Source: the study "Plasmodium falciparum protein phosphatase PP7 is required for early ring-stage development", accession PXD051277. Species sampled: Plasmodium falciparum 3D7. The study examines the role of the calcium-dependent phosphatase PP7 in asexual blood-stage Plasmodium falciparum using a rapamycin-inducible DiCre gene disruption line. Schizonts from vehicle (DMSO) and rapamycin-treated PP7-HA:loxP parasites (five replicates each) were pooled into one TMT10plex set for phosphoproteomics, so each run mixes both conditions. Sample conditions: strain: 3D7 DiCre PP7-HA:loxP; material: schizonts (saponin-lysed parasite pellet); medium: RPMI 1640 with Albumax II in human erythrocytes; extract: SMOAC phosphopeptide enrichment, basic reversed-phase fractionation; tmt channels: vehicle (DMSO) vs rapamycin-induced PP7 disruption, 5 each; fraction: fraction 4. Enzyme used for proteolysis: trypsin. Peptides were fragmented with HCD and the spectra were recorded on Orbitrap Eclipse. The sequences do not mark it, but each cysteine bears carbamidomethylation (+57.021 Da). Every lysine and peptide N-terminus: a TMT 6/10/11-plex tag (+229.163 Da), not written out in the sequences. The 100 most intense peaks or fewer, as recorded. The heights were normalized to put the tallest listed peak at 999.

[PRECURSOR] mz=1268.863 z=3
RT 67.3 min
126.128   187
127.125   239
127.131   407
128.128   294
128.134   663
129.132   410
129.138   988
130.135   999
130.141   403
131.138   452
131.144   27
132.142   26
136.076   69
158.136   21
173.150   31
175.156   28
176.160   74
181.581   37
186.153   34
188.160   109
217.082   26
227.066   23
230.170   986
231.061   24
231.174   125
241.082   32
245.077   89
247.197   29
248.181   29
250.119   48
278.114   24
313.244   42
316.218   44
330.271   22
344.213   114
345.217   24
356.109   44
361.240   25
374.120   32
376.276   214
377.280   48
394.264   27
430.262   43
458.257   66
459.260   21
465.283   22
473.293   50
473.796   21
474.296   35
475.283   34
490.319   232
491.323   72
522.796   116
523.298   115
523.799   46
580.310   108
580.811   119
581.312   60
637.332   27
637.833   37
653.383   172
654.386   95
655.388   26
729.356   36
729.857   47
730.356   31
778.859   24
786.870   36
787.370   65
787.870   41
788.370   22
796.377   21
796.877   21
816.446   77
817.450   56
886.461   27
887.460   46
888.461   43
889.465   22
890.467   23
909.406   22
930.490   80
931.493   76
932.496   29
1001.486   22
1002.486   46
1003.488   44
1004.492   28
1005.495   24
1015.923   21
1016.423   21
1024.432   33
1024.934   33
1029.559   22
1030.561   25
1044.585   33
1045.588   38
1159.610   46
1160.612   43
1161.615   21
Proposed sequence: NNKNDDNS(ph)DDEDDDEEEDEVNYYNK 0.99
Modifications: phosphorylation on S8
Bonds covered: 12 of 24
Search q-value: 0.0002
Observed mass: 3803.567 Da
Assignments:
376.276	y1
490.319	y2
653.383	y3
816.446	y4
930.490	y5
1029.559	y6
344.213	b1
458.257	b2
465.283	b4 2+
1044.585	b5
522.796	b5 2+
1159.610	b6
580.310	b6 2+
637.332	b7 2+
473.293	y2-NH3
729.356	b9-H3PO4 2+
786.870	b10-H3PO4 2+
316.218	a1
430.262	a2
356.109	int. DEE-H2O
374.120	int. DEE
136.076	immonium Y
230.170	tag ion
126.128	reporter
127.125	reporter
127.131	reporter
128.128	reporter
128.134	reporter
129.132	reporter
129.138	reporter
130.135	reporter
130.141	reporter
131.138	reporter
131.144	reporter
132.142	reporter isotope
231.174	tag ion isotope
345.217	b1 isotope
377.280	y1 isotope
459.260	b2 isotope
491.323	y2 isotope
523.298	b5 2+ isotope
523.799	b5 2+ 2nd isotope
580.811	b6 2+ isotope
581.312	b6 2+ 2nd isotope
637.833	b7 2+ isotope
654.386	y3 isotope
655.388	y3 2nd isotope
729.857	b9-H3PO4 2+ isotope
730.356	b9-H3PO4 2+ 2nd isotope
787.370	b10-H3PO4 2+ isotope
787.870	b10-H3PO4 2+ 2nd isotope
788.370	b10-H3PO4 2+ 3rd isotope
817.450	y4 isotope
931.493	y5 isotope
932.496	y5 2nd isotope
1030.561	y6 isotope
1045.588	b5 isotope
1160.612	b6 isotope
1161.615	b6 2nd isotope